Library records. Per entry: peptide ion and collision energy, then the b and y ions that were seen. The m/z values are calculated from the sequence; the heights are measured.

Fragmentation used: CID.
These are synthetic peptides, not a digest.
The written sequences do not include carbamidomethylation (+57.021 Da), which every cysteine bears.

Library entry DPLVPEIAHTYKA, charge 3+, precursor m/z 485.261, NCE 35
515.272, 100 <y9^2+>
621.348, 65 <y11^2+>
326.171, 31 <b3>
564.806, 30 <y10^2+>
425.239, 29 <b4>
466.745, 29 <y8^2+>
651.335, 23 <b6>
213.087, 10 <b2>
682.864, 8 <b12^2+>
619.320, 5 <y5>
402.224, 4 <y7^2+>
618.817, 4 <b11^2+>
669.874, 4 <y12^2+>
690.357, 3 <y6>
310.164, 2 <y5^2+>
381.213, 2 <y3>
522.292, 2 <b5>
803.441, 2 <y7>
218.150, 1 <y2>
241.634, 1 <y4^2+>
537.285, 1 <b10^2+>
764.419, 1 <b7>
1029.536, 1 <y9>

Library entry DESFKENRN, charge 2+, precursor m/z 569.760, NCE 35
447.725, 100 <y7^2+>
532.247, 85 <y4>
512.246, 76 <y8^2+>
503.733, 72 <b8^2+>
660.342, 49 <y5>
403.205, 40 <y3>
894.443, 27 <y7>
245.077, 20 <b2>
404.209, 20 <y6^2+>
736.315, 20 <b6>
807.411, 20 <y6>
332.109, 13 <b3>
479.177, 9 <b4>
330.675, 8 <y5^2+>
289.162, 5 <y2>
607.272, 5 <b5>
1006.459, 5 <b8>
304.140, 3 <b5^2+>
368.661, 3 <b6^2+>
850.358, 3 <b7>
266.627, 1 <y4^2+>

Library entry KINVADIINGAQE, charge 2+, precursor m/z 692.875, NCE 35
867.530, 100 <b8>
619.349, 94 <b12^2+>
754.446, 63 <b7>
1109.631, 56 <b11>
518.221, 48 <y5>
631.305, 48 <y6>
981.573, 35 <b9>
526.335, 27 <b5>
641.362, 27 <b6>
555.319, 24 <b11^2+>
276.119, 19 <y2>
859.416, 18 <y8>
455.298, 17 <b4>
744.389, 16 <y7>
930.453, 15 <y9>
1038.594, 9 <b10>
404.178, 8 <y4>
519.801, 8 <b10^2+>
1237.690, 7 <b12>
1143.564, 6 <y11>
1029.521, 5 <y10>
356.229, 4 <b3>
242.186, 3 <b2>
347.156, 3 <y3>
491.290, 2 <b9^2+>

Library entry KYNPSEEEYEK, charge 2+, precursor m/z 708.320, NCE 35
1010.431, 100 <y8>
1287.538, 60 <y10>
1124.474, 54 <y9>
1269.527, 34 <b10>
977.421, 27 <b8>
1140.484, 20 <b9>
439.219, 17 <y3>
568.261, 12 <y4>
697.304, 11 <y5>
848.378, 11 <b7>
406.208, 8 <b3>
913.379, 8 <y7>
292.166, 6 <b2>
505.719, 6 <y8^2+>
276.155, 5 <y2>
719.336, 5 <b6>
826.346, 5 <y6>
562.741, 2 <y9^2+>
590.293, 2 <b5>
635.267, 1 <b10^2+>
644.272, 1 <y10^2+>

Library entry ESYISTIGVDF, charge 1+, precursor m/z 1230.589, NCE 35
950.483, 100 <b9>
1065.510, 81 <b10>
794.393, 62 <b7>
851.415, 42 <b8>
738.367, 38 <y7>
651.335, 19 <y6>
681.309, 19 <b6>
550.287, 17 <y5>
1014.514, 13 <y9>
493.229, 12 <b4>
580.261, 4 <b5>
1101.546, 2 <y10>

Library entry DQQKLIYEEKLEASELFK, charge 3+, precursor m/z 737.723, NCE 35
936.504, 100 <y8>
694.377, 72 <y6>
726.414, 63 <b6>
823.420, 58 <y7>
856.461, 48 <y14^2+>
623.340, 43 <y5>
920.509, 38 <y15^2+>
597.324, 29 <y10^2+>
532.803, 22 <y9^2+>
889.478, 22 <b7>
984.538, 22 <y16^2+>
959.494, 21 <b16^2+>
902.952, 20 <b15^2+>
1018.520, 18 <b8>
613.330, 17 <b5>
1033.028, 17 <b17^2+>
638.333, 16 <b10^2+>
794.914, 16 <b13^2+>
1064.599, 16 <y9>
799.919, 15 <y13^2+>
372.151, 13 <b3>
661.846, 13 <y11^2+>
759.396, 12 <b12^2+>
1147.563, 11 <b9>
294.181, 10 <y2>
407.265, 10 <y3>
743.377, 10 <y12^2+>
244.093, 9 <b2>
307.169, 9 <b5^2+>
574.285, 9 <b9^2+>
838.430, 9 <b14^2+>
1048.567, 9 <y17^2+>
500.246, 8 <b4>
536.308, 7 <y4>
468.755, 6 <y8^2+>
1275.658, 6 <b10>
412.213, 4 <y7^2+>
509.764, 4 <b8^2+>
1193.641, 4 <y10>
312.174, 3 <y5^2+>
363.711, 3 <b6^2+>
347.692, 2 <y6^2+>
445.243, 2 <b7^2+>

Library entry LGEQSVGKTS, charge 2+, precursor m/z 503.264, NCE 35
450.743, 100 <b9^2+>
799.431, 43 <b8>
392.214, 38 <y4>
491.282, 36 <y5>
428.214, 23 <b4>
578.314, 21 <y6>
706.373, 15 <y7>
614.314, 13 <b6>
207.098, 11 <y2>
300.155, 11 <b3>
446.722, 11 <y9^2+>
892.437, 11 <y9>
171.113, 9 <b2>
671.336, 9 <b7>
900.479, 9 <b9>
335.193, 4 <y3>
418.211, 4 <y8^2+>
835.416, 4 <y8>

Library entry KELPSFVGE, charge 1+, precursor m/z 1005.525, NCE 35
801.451, 100 <b7>
635.304, 72 <y6>
748.388, 31 <y7>
702.382, 25 <b6>
858.472, 25 <b8>
538.251, 4 <y5>
877.430, 4 <y8>
371.229, 3 <b3>
555.314, 3 <b5>
451.219, 2 <y4>

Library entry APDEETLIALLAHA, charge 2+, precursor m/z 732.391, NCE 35
708.440, 100 <y7>
595.356, 95 <y6>
687.867, 77 <b13^2+>
922.572, 70 <y9>
696.872, 55 <y13^2+>
869.425, 44 <b8>
524.319, 42 <y5>
821.524, 42 <y8>
1053.546, 35 <b10>
411.235, 32 <y4>
756.341, 31 <b7>
940.462, 30 <b9>
1051.615, 30 <y10>
542.209, 25 <b5>
643.257, 24 <b6>
1295.684, 21 <y12>
227.114, 17 <y2>
1166.630, 17 <b11>
1237.667, 14 <b12>
1180.657, 13 <y11>
413.167, 12 <b4>
298.151, 11 <y3>
648.346, 11 <y12^2+>
284.124, 8 <b3>
590.832, 5 <y11^2+>
526.311, 4 <y10^2+>
354.724, 3 <y7^2+>